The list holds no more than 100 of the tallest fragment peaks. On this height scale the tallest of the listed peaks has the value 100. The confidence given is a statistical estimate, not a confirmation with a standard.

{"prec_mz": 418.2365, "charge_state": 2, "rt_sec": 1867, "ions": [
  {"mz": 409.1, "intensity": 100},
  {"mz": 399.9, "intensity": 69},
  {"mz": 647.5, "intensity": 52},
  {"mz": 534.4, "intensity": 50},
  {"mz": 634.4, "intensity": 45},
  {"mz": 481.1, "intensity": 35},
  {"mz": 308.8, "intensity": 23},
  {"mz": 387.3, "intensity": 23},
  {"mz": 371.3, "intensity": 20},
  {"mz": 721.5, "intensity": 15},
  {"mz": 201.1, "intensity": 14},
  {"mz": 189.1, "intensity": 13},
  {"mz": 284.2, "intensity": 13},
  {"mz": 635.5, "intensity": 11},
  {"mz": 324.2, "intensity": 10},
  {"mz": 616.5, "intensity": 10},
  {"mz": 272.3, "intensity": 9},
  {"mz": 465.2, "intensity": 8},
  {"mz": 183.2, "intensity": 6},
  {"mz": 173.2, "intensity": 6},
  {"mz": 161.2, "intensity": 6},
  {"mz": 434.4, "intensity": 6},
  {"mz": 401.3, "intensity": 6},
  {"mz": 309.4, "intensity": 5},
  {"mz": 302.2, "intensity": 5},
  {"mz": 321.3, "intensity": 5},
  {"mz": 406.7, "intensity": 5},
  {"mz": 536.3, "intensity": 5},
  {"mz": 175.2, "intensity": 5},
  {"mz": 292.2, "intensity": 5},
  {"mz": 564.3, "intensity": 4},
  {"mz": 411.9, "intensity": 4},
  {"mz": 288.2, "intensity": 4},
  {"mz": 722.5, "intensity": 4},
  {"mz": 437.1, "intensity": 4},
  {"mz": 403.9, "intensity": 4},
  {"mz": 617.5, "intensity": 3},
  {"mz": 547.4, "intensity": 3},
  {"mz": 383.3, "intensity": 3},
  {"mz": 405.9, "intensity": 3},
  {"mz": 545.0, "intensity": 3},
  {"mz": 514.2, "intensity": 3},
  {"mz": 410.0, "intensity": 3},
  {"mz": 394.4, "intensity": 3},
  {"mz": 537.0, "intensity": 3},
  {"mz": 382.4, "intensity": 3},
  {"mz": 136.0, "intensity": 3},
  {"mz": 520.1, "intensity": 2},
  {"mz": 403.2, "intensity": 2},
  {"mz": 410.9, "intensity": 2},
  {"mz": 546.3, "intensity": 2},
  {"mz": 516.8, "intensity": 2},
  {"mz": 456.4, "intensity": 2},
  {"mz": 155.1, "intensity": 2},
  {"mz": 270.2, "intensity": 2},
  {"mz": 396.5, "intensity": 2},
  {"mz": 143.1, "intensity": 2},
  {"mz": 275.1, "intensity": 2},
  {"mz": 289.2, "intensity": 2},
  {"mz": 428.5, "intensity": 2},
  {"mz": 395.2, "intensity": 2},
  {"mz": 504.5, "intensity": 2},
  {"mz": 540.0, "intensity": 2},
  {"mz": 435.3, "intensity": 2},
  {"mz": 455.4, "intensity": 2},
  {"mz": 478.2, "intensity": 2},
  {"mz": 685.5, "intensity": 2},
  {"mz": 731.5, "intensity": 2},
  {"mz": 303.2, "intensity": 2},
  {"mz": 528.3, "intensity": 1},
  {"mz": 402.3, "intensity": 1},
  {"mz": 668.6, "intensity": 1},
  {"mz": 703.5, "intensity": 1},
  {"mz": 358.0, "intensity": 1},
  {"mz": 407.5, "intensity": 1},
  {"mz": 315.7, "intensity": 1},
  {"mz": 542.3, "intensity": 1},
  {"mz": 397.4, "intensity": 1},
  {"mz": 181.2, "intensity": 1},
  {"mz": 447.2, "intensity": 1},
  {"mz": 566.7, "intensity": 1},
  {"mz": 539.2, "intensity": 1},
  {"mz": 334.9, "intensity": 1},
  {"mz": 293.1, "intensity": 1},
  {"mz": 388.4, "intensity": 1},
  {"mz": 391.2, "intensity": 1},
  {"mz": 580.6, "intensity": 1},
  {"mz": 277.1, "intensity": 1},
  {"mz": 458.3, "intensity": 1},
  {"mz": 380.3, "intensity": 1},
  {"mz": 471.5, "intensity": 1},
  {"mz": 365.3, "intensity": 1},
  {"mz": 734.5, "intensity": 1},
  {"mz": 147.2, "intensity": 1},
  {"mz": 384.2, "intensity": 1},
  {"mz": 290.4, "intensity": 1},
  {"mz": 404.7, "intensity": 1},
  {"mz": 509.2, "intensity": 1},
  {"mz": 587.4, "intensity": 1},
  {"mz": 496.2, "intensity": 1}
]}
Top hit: TSLYVPR (very strong, 99%)
Elemental formula: C38H62N10O11
Calculated monoisotopic mass: 834.4600 Da
Precursor mass error: -1.8 ppm
Explained intensity: 41%
Cleavages seen: 5 of 6
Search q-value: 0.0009
Measured neutral mass: 834.458 Da
Peak identities: y1 = 175.2, y2 = 272.3, y3 = 371.3, y4 = 534.4, y5 = 647.5, y5++ = 324.2, b2 = 189.1, b3 = 302.2, b4 = 465.2, b3-H2O = 284.2, b5-H2O = 546.3, a2 = 161.2, p-H2O++ = 409.1, imm Y = 136.0

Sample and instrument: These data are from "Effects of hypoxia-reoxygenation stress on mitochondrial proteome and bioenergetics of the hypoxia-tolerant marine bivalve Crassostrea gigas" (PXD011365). The sample was taken from Magallana gigas. Sample details: material: gill mitochondria. Enzyme: trypsin. Fragmentation was carried out by CID. Fragments were measured at unit resolution, so match them within 0.5 m/z.